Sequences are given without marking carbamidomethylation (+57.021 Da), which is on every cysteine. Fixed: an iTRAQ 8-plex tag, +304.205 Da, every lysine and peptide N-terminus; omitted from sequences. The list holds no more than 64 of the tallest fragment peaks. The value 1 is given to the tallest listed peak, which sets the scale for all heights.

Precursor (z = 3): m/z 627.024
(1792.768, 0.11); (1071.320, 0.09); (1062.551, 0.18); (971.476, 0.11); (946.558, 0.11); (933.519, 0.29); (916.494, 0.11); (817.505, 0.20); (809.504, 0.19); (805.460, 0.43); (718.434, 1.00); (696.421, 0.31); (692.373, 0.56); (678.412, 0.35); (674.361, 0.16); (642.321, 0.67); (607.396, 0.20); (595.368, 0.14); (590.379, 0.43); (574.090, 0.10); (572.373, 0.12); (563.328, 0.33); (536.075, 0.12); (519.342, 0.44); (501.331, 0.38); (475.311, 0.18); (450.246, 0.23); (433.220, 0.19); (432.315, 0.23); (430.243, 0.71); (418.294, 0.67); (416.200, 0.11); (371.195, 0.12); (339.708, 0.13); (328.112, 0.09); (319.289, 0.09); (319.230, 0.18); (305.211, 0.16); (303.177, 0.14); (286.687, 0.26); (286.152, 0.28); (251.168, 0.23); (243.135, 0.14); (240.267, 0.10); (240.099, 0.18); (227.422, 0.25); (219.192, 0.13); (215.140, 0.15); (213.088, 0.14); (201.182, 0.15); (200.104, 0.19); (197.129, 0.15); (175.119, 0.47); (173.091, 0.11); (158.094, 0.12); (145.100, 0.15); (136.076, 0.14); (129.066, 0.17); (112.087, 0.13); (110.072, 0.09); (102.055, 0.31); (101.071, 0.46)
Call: LTAQVEQLELFQR (99%)
Elemental formula: C77[13C]7H139N22[15N]O25; Cleavages seen: 12 of 12; Organism: Capra hircus; Residues the ladder does not order: none
Labelled peaks: {"718.434": "b4", "418.294": "b1", "692.373": "y5", "175.119": "y1", "101.071": "imm(Q)", "519.342": "b2", "805.460": "y6", "590.379": "b3", "501.331": "b2-H2O", "563.328": "y4", "102.055": "imm(E)", "933.519": "y7", "286.152": "y2-NH3", "450.246": "y3", "817.505": "b5", "433.220": "y3-NH3", "200.104": "int. AQ", "1062.551": "y8", "674.361": "y5-H2O", "305.211": "tag ion", "215.140": "int. LE-CO", "303.177": "y2", "243.135": "int. LE", "112.087": "imm(R-NH3)", "158.094": "y1-NH3", "572.373": "b3-H2O", "916.494": "y7-NH3", "946.558": "b6", "173.091": "int. TA"}

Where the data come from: The sample under study is from Capra hircus. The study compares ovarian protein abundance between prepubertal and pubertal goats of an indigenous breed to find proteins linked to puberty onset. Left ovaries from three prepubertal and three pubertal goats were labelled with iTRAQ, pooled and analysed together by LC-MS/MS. Experimental condition: strain: Anhui white goat; material: ovary; itraq mix: prepubertal and pubertal ovaries. Enzyme used for proteolysis: trypsin. These spectra were measured on Q Exactive HF.